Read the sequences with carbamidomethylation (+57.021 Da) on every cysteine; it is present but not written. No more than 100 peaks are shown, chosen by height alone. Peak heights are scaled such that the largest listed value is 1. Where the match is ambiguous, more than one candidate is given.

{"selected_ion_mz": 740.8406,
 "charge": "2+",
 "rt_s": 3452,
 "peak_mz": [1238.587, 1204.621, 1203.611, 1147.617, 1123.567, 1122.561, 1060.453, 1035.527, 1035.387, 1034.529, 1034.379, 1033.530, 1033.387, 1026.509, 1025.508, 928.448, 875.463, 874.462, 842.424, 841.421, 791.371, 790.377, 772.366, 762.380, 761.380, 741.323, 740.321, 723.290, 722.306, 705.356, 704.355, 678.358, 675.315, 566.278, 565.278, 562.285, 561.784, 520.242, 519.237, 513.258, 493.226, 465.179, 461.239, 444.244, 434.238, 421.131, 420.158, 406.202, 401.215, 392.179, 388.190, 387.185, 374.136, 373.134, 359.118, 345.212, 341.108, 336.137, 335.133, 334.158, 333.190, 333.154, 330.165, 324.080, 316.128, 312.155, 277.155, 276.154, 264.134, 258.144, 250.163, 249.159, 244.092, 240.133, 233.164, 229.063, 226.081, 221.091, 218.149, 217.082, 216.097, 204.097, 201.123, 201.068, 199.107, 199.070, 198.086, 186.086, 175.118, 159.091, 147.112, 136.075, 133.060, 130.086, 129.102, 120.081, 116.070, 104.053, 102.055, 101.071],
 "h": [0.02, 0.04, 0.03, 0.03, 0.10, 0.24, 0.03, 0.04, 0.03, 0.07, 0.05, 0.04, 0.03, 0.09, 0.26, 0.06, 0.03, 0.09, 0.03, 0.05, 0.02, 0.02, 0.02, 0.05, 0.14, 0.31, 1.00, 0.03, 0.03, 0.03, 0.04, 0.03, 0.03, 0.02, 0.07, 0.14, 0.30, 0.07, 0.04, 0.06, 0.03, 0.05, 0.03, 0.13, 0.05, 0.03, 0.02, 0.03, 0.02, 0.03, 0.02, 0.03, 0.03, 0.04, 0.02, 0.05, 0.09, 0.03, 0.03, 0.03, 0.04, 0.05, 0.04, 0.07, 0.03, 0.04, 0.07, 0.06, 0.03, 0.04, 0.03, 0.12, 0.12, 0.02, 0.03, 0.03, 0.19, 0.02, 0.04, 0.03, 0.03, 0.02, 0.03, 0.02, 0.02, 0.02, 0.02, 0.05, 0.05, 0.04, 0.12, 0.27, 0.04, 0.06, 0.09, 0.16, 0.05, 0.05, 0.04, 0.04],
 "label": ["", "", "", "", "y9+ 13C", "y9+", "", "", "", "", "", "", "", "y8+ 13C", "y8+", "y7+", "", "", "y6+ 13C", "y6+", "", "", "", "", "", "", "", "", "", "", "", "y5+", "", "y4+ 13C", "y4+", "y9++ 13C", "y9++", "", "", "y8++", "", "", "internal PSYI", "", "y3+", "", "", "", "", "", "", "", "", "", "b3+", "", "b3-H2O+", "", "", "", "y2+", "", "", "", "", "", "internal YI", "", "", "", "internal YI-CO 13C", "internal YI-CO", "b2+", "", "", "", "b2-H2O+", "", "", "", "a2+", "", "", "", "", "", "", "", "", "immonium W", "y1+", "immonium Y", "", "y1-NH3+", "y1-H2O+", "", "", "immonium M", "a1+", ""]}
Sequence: ENDPPSYIMTWK [0.99]
Chemical formula: C67H97N15O21S
Error: -2.5 ppm
Order not shown by the fragments: E1-N2

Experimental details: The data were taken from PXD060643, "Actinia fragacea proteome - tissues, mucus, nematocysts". Sample origin: Actinia fragacea. Digestion: trypsin. Instrument: Q Exactive HF.